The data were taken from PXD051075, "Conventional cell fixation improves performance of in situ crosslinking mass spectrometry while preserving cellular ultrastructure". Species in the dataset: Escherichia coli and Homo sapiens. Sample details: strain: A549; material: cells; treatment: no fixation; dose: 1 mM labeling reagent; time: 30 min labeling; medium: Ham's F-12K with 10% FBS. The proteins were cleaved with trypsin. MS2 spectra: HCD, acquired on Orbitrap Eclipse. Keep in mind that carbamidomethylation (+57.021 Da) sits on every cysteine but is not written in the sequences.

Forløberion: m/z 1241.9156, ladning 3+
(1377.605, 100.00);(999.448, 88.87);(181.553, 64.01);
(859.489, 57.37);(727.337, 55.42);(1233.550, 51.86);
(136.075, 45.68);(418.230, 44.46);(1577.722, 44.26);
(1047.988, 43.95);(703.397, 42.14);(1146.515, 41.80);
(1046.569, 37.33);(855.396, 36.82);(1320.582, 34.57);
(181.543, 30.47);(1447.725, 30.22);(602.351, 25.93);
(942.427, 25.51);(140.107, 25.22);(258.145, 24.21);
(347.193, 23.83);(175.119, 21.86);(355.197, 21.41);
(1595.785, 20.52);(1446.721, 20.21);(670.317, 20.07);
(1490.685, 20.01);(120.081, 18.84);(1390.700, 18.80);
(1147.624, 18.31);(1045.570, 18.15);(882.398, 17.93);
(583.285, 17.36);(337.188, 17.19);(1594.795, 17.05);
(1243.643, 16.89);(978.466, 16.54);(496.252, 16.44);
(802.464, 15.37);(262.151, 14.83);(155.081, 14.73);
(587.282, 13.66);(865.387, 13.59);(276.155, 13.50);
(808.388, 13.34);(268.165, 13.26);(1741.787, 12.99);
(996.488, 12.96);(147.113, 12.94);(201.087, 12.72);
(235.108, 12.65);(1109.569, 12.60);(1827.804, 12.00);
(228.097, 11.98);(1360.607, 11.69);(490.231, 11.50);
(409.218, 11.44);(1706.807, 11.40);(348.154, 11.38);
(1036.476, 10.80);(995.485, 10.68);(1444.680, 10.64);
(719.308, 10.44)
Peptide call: SGTIFDNFLITNDEAYAEEFGNETWGVTK(prop)AAEK [possible]
Peak annotations:
(1377.605, 100.00) (?);(999.448, 88.87) (?);(181.553, 64.01) (?);
(859.489, 57.37) (y8);(727.337, 55.42) (?);(1233.550, 51.86) (?);
(136.075, 45.68) (Y immonium);(418.230, 44.46) (y4);(1577.722, 44.26) (?);
(1047.988, 43.95) (?);(703.397, 42.14) (y6);(1146.515, 41.80) (?);
(1046.569, 37.33) (?);(855.396, 36.82) (?);(1320.582, 34.57) (?);
(181.543, 30.47) (?);(1447.725, 30.22) (y13 13C);(602.351, 25.93) (y5);
(942.427, 25.51) (?);(140.107, 25.22) (?);(258.145, 24.21) (y2-H2O);
(347.193, 23.83) (y3);(175.119, 21.86) (?);(355.197, 21.41) (?);
(1595.785, 20.52) (?);(1446.721, 20.21) (y13);(670.317, 20.07) (?);
(1490.685, 20.01) (?);(120.081, 18.84) (F immonium);(1390.700, 18.80) (?);
(1147.624, 18.31) (?);(1045.570, 18.15) (y9);(882.398, 17.93) (b8);
(583.285, 17.36) (?);(337.188, 17.19) (?);(1594.795, 17.05) (?);
(1243.643, 16.89) (?);(978.466, 16.54) (b9-NH3);(496.252, 16.44) (?);
(802.464, 15.37) (y7);(262.151, 14.83) (?);(155.081, 14.73) (?);
(587.282, 13.66) (?);(865.387, 13.59) (?);(276.155, 13.50) (y2);
(808.388, 13.34) (?);(268.165, 13.26) (?);(1741.787, 12.99) (?);
(996.488, 12.96) (b9 13C);(147.113, 12.94) (y1);(201.087, 12.72) (?);
(235.108, 12.65) (?);(1109.569, 12.60) (?);(1827.804, 12.00) (?);
(228.097, 11.98) (b3-H2O);(1360.607, 11.69) (?);(490.231, 11.50) (IFDN internal);
(409.218, 11.44) (?);(1706.807, 11.40) (?);(348.154, 11.38) (?);
(1036.476, 10.80) (?);(995.485, 10.68) (b9);(1444.680, 10.64) (?);
(719.308, 10.44) (?)